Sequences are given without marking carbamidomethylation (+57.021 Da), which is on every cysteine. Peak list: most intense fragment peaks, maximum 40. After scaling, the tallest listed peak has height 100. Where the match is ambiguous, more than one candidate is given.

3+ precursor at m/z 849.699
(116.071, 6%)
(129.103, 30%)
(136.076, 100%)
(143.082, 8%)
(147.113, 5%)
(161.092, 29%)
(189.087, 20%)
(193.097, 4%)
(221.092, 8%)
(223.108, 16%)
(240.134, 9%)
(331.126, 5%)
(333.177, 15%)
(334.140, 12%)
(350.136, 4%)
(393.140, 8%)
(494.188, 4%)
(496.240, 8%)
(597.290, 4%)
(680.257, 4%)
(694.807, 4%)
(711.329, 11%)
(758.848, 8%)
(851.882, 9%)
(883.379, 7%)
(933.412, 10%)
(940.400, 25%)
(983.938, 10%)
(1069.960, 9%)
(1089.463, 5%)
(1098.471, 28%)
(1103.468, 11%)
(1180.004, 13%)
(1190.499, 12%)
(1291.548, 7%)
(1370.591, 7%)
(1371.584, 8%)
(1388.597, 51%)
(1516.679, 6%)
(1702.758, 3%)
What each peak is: 147.113 y1, 333.177 y3, 496.240 y4, 597.290 y5, 711.329 y6, 883.379 y8, 940.400 y9, 1103.468 y10, 1190.499 y11, 1291.548 y12, 1388.597 y13, 694.807 y13++, 1516.679 y14, 758.848 y14++, 1702.758 y16, 851.882 y16++, 933.412 y17++, 983.938 y18++, 1069.960 y20++, 1098.471 y21++, 1180.004 y22++, 189.087 b2, 129.103 y1-H2O, 1370.591 y13-H2O, 1089.463 y21-H2O++, 334.140 b3-H2O, 161.092 a2, 193.097 int. YG-CO, 221.092 int. YG, 331.126 int. DNT, 350.136 int. YGE, 393.140 int. YGGD, 494.188 int. DNTY, 136.076 imm. Y, 1371.584 y13-H2O isotope
Peptide matches:
* TSYGGDTYGEKPTSYGGDNTYGEK - 0.99
Mods: none
Theoretical neutral mass: 2546.0721 Da
Explained intensity: 92%
Neutral mass: 2546.075 Da

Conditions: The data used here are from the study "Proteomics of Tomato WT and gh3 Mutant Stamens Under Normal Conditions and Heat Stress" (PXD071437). Source organism: Solanum lycopersicum. Conditions of this sample: strain: Micro-Tom; material: stamens from 10 mm floral buds. For digestion, trypsin was used. The spectra were recorded on Q Exactive.